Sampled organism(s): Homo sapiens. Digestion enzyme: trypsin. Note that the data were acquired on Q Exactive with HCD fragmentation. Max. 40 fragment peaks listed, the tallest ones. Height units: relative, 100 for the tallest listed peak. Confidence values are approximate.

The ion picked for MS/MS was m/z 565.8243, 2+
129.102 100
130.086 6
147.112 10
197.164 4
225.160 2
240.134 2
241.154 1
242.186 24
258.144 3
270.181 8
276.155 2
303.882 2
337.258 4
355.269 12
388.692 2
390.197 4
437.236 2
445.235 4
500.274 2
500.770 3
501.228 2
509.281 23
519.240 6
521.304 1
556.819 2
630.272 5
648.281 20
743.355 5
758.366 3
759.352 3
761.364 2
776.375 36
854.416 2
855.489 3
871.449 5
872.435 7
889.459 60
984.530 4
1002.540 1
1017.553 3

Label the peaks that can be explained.
129.102: y1-H2O, 130.086: y1-NH3, 147.112: y1, 225.160: b2-NH3, 242.186: b2, 258.144: y2-H2O, 276.155: y2, 337.258: b3-H2O, 355.269: b3, 388.692: y6++, 390.197: y3, 445.235: y7++, 500.274: y8-H2O++, 500.770: y8-NH3++, 501.228: y4-H2O, 509.281: y8++, 519.240: y4, 556.819: parent-H2O++, 630.272: y5-H2O, 648.281: y5, 758.366: y6-H2O, 759.352: y6-NH3, 776.375: y6, 855.489: b7, 871.449: y7-H2O, 872.435: y7-NH3, 889.459: y7, 984.530: b8, 1017.553: y8

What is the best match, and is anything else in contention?
1. LKIKEENEK [confident]

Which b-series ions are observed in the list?
b2, b3, b7 and b8.

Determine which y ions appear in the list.
y1, y2, y3, y4, y5, y6, y7 and y8.

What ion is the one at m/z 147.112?
The identity of the m/z 147.112 peak is y1: the last residue (K), charge 1+.